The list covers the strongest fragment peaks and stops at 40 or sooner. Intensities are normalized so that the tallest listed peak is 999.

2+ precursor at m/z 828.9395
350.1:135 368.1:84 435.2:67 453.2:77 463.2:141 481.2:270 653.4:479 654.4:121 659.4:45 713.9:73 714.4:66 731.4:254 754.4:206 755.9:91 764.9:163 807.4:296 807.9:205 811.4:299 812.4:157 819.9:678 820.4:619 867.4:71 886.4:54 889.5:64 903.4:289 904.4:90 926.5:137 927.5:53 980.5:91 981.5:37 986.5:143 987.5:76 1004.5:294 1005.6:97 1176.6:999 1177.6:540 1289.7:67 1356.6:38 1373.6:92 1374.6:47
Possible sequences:
* ETHLPVIVDPSHAGGK, 0.99
Modified residues: none
Bonds covered: 8 of 15
Protein: 3-deoxy-7-phosphoheptulonate synthase (BAE27_06605, A0A1E7YZJ6)
Location: 262-277
Taxon: Acidithiobacillus caldus
Explained peaks: y7+ (653.4), y9+ (867.4), y10+ (980.5), y12+ (1176.6), y13+ (1289.7), y14++ (713.9), y15++ (764.9), b3+ (368.1), b4+ (481.2), b8+ (889.5), b9+ (1004.5), b3-H2O+ (350.1), b4-H2O+ (463.2), b6-H2O+ (659.4), b9-H2O+ (986.5), a4+ (453.2), prec-H2O++ (819.9), y7+ 13C (654.4), y10+ 13C (981.5), b9+ 13C (1005.6), y12+ 13C (1177.6)

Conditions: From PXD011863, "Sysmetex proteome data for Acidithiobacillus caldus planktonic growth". The sample was prepared from Acidithiobacillus caldus. Sample details: material: planktonic cells. Digestion of the proteins employed trypsin. What were the spectra measured on? LTQ Orbitrap Elite. Fragment masses are of low resolution, good to about 0.5 m/z.